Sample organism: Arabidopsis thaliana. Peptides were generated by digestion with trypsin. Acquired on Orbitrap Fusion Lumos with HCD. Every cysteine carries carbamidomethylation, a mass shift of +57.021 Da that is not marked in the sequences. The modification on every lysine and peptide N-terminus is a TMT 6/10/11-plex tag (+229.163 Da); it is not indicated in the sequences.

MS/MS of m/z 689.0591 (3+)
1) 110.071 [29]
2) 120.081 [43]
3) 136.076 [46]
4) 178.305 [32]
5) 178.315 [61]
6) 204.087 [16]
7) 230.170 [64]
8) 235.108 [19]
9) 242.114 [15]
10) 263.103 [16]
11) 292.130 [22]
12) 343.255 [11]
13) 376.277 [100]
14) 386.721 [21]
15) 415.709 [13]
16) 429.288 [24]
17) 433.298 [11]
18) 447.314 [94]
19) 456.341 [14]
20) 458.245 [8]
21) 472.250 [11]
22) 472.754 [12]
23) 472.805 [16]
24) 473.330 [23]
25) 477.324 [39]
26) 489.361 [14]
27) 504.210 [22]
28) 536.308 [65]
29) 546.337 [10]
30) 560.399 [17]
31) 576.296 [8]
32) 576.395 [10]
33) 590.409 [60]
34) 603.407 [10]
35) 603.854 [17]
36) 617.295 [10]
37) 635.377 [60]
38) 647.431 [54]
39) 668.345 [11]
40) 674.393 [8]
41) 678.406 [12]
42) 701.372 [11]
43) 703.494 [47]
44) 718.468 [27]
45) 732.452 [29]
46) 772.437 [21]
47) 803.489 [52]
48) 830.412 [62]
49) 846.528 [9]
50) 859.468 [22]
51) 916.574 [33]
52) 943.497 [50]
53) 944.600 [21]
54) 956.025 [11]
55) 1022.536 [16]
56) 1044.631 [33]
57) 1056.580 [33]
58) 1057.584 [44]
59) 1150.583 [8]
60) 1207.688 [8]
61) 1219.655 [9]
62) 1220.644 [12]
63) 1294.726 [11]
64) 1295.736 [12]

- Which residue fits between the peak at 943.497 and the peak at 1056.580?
  The spacing comes out at 113.083. That corresponds to leucine or isoleucine (L/I), residue mass 113.084.

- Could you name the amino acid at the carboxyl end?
  K, that is, lysine.

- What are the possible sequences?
  DELNEIIYQASIAK
Posterior probability: 0.99

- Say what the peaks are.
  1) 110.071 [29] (unassigned)
2) 120.081 [43] (unassigned)
3) 136.076 [46] (Imm-Y)
4) 178.305 [32] (unassigned)
5) 178.315 [61] (unassigned)
6) 204.087 [16] (unassigned)
7) 230.170 [64] (whole tag)
8) 235.108 [19] (unassigned)
9) 242.114 [15] (unassigned)
10) 263.103 [16] (unassigned)
11) 292.130 [22] (unassigned)
12) 343.255 [11] (unassigned)
13) 376.277 [100] (y1+)
14) 386.721 [21] (unassigned)
15) 415.709 [13] (unassigned)
16) 429.288 [24] (unassigned)
17) 433.298 [11] (unassigned)
18) 447.314 [94] (y2+)
19) 456.341 [14] (unassigned)
20) 458.245 [8] (unassigned)
21) 472.250 [11] (unassigned)
22) 472.754 [12] (unassigned)
23) 472.805 [16] (unassigned)
24) 473.330 [23] (unassigned)
25) 477.324 [39] (unassigned)
26) 489.361 [14] (unassigned)
27) 504.210 [22] (unassigned)
28) 536.308 [65] (unassigned)
29) 546.337 [10] (unassigned)
30) 560.399 [17] (y3+)
31) 576.296 [8] (unassigned)
32) 576.395 [10] (unassigned)
33) 590.409 [60] (unassigned)
34) 603.407 [10] (unassigned)
35) 603.854 [17] (unassigned)
36) 617.295 [10] (unassigned)
37) 635.377 [60] (unassigned)
38) 647.431 [54] (y4+)
39) 668.345 [11] (unassigned)
40) 674.393 [8] (y10-NH3++)
41) 678.406 [12] (unassigned)
42) 701.372 [11] (b4+)
43) 703.494 [47] (unassigned)
44) 718.468 [27] (y5+)
45) 732.452 [29] (unassigned)
46) 772.437 [21] (unassigned)
47) 803.489 [52] (unassigned)
48) 830.412 [62] (b5+)
49) 846.528 [9] (y6+)
50) 859.468 [22] (unassigned)
51) 916.574 [33] (unassigned)
52) 943.497 [50] (b6+)
53) 944.600 [21] (unassigned)
54) 956.025 [11] (unassigned)
55) 1022.536 [16] (unassigned)
56) 1044.631 [33] (unassigned)
57) 1056.580 [33] (b7+)
58) 1057.584 [44] (b7+ iso1)
59) 1150.583 [8] (unassigned)
60) 1207.688 [8] (unassigned)
61) 1219.655 [9] (b8+)
62) 1220.644 [12] (unassigned)
63) 1294.726 [11] (unassigned)
64) 1295.736 [12] (unassigned)
Probably mixed in: LLFEALQYSHVCK, charge 3, m/z 689.39; its peaks: 456.341 (b2+); 536.308 (y2+); 603.407 (b3+); 635.377 (y3+); 732.452 (b4+); 772.437 (y4+); 803.489 (b5+); 859.468 (y5+); 916.574 (b6+); 1022.536 (y6+); 1044.631 (b7+); 1150.583 (y7+); 1294.726 (b9+)